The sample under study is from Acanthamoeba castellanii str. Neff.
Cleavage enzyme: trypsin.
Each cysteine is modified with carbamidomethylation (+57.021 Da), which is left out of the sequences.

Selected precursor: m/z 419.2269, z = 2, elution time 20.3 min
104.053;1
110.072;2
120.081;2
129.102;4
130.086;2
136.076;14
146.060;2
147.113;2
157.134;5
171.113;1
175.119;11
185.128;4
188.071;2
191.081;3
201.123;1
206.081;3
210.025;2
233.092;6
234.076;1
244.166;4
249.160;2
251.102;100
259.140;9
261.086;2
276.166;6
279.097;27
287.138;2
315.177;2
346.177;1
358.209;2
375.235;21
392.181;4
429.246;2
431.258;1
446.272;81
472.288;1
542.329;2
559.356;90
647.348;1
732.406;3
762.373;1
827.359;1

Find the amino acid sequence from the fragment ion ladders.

The precursor ion (m/z 419.2269, charge 2+) has a neutral mass of 836.439 Da.

y series, C-terminal residue first, counted from water plus a proton (19.018):
y1 175.119: +156.101 = R
y2 276.166: +101.047 = T
y3 375.235: +99.069 = V
y4 446.272: +71.037 = A
y5 559.356: +113.084 = L/I
From: last y ion; to: whole peptide (MH+); difference: 278.09 = a gap consistent with D + Y, or F + M, or M + M(+15.99)

b series, read from the N-terminus, starting from a proton (1.007):
b2 279.097: +278.090 = a gap consistent with D + Y, or F + M, or M + M(+15.99)
b3 392.181: +113.084 = L/I

That gives [gap 278.090]LAVTR; these steps do not settle the rest. L stands for leucine or isoleucine, which have the same mass.

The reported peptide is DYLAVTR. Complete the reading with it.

278.090: DY, 278.090 by calculation
Whole peptide: calculated 836.439 Da, measured 836.439.

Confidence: 99%
Peak identities:
| m/z | ion |
|---|---|
| 175.119 | y1 |
| 276.166 | y2 |
| 375.235 | y3 |
| 446.272 | y4 |
| 559.356 | y5 |
| 279.097 | b2 |
| 392.181 | b3 |
| 259.140 | y2-NH3 |
| 358.209 | y3-NH3 |
| 429.246 | y4-NH3 |
| 542.329 | y5-NH3 |
| 261.086 | b2-H2O |
| 251.102 | a2 |
| 157.134 | int(LA-CO) |
| 171.113 | int(AV) |
| 185.128 | int(LA) |
| 201.123 | int(VT) |
| 136.076 | imm(Y) |